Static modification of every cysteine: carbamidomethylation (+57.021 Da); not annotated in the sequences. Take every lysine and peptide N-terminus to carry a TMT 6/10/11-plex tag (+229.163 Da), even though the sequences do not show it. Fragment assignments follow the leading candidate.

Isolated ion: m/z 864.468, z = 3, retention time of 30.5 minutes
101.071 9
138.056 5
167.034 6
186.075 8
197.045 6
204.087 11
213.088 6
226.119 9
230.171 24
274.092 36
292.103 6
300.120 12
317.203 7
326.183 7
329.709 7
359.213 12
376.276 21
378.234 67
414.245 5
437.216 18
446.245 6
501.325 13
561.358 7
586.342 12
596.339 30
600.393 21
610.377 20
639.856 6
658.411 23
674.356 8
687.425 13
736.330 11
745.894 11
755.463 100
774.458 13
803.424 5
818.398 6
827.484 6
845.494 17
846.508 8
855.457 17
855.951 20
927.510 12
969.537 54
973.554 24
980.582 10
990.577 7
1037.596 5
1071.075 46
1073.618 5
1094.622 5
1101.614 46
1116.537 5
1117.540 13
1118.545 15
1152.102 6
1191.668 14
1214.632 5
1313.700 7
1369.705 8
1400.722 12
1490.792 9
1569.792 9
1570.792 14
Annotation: 101.07 = Q immonium | 213.09 = internal PD | 226.12 = internal QP | 230.17 = whole tag | 300.12 = internal PDS | 317.20 = b1 | 329.71 = y4²⁺ | 376.28 = y1 | 378.23 = y5²⁺ | 437.22 = internal PGGPQ | 501.33 = b3 | 561.36 = y3 | 596.34 = y10²⁺ | 600.39 = b4 | 639.86 = y11²⁺ | 658.41 = y4 | 687.43 = b5 | 745.89 = y13²⁺ | 755.46 = y5 | 774.46 = b6 | 827.48 = b7-H2O | 845.49 = b7 | 973.55 = b8 | 980.58 = y7 | 1037.60 = y8 | 1073.62 = a9 | 1094.62 = y9 | 1101.61 = b9 | 1191.67 = y10 | 1313.70 = b11 | 1400.72 = b12 | 1490.79 = y13
Hits:
1) SLAVSSAQQPDSPGGPQPPGQK [99%]
Formula: C106[13C]8H185N29[15N]2O37
Calculated monoisotopic mass: 2590.3757 Da
Intensity explained: 58%
Bonds covered: 17 of 21
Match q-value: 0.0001
Species: Rattus norvegicus
Measured neutral mass: 2590.382 Da
Residues whose order the peaks leave open: L2-A3, P10-D11, P16-Q17, G20-Q21

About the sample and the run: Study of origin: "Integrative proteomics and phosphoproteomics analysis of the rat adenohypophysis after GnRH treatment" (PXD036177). The biological material was derived from Rattus norvegicus. Recorded for this sample: material: adenohypophysis; multiplexed conditions: negative control and GnRH (gonadorelin) treated. Cleavage enzyme: trypsin. Run on Q Exactive HF, fragmented with HCD.